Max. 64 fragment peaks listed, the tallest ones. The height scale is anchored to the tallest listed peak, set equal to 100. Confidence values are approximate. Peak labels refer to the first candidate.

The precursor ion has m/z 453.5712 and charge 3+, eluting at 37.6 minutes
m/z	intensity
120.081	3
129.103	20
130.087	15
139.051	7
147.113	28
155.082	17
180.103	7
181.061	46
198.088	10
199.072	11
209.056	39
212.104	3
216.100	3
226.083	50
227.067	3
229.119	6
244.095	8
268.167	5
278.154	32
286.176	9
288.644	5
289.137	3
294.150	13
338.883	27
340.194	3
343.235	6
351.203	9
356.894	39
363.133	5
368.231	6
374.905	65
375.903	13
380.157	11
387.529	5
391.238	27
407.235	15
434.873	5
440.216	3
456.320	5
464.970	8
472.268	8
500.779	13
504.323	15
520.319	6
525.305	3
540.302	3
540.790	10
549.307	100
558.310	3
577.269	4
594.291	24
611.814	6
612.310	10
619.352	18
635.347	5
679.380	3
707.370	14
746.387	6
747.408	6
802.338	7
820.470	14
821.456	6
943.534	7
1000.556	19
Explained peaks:
129.103: y1-H2O
130.087: y1-NH3
147.113: y1
155.082: internal-PG
212.104: internal-NP
216.100: a2
226.083: b2-H2O
227.067: b2-NH3
229.119: internal-DI
244.095: b2
268.167: internal-PGL
278.154: y2
340.194: y9³⁺
380.157: b4-H2O
391.238: y3
472.268: y8-H2O²⁺
500.779: y9-H2O²⁺
504.323: y4
549.307: y10-H2O²⁺
558.310: y10²⁺
594.291: b6-H2O
612.310: b6
619.352: y5
747.408: y6
943.534: y8-H2O
1000.556: y9-H2O
Possible identities:
* ENPGLTQDIIMK (99%)
Precursor mass error: +0.5 ppm; Explained intensity: 50%; Protein's organism: Homo sapiens; Neutral mass: 1357.692 Da

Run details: The material is from Homo sapiens. Proteins were subjected to digestion with trypsin. The fragments were produced by HCD.